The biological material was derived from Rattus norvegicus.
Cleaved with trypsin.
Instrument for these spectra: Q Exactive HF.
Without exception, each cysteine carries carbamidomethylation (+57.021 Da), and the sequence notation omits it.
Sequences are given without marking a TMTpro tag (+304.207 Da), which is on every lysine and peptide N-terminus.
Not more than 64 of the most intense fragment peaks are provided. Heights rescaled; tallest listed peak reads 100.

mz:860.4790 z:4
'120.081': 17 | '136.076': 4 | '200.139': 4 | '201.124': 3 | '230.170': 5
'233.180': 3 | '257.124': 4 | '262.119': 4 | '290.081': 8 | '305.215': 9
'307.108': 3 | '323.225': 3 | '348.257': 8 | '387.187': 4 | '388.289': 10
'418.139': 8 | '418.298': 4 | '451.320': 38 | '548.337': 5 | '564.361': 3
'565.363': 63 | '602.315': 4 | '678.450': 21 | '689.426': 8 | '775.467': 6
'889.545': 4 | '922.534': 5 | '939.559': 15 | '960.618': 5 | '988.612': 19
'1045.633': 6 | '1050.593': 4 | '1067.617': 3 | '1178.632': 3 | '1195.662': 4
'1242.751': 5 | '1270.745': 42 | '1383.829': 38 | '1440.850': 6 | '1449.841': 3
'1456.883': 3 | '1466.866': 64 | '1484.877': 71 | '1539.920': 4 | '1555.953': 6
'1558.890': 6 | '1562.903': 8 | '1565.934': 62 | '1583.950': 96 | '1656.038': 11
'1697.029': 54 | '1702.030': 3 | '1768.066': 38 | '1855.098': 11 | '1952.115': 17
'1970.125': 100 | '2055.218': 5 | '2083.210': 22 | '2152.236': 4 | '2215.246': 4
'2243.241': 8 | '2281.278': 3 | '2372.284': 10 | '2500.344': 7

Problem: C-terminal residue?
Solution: K, lysine.

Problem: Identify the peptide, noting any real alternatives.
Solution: RLDSIVGPQLTVLASDICEQFNINK
Chance of being right: 99%
Could also be: none in contention

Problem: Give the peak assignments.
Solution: {"451.320": "y1", "565.363": "y2", "678.450": "y3", "939.559": "y5", "1067.617": "y6", "689.426": "b3", "889.545": "b5", "988.612": "b6", "1045.633": "b7", "1270.745": "b9", "1383.829": "b10", "1484.877": "b11", "1583.950": "b12", "1697.029": "b13", "1768.066": "b14", "1855.098": "b15", "1970.125": "b16", "2083.210": "b17", "2243.241": "b18", "2372.284": "b19", "2500.344": "b20", "548.337": "y2-NH3", "775.467": "y4-NH3", "922.534": "y5-NH3", "1050.593": "y6-NH3", "1466.866": "b11-H2O", "1565.934": "b12-H2O", "1952.115": "b16-H2O", "960.618": "a6", "1242.751": "a9", "1456.883": "a11", "1555.953": "a12", "2055.218": "a17", "2215.246": "a18", "201.124": "int(SI)", "262.119": "int(FN)", "290.081": "int(CE)", "387.187": "int(LASD)", "418.139": "int(CEQ)", "120.081": "immonium F", "305.215": "intact tag"}

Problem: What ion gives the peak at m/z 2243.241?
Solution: m/z 2243.241 is b18: the first 18 residues (RLDSIVGPQLTVLASDIC), charge 1+.

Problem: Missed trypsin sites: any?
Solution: Missed after R1; count 1.

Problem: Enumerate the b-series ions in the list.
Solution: b3, b5, b6, b7, b9, b10, b11, b12, b13, b14, b15, b16, b17, b18, b19 and b20.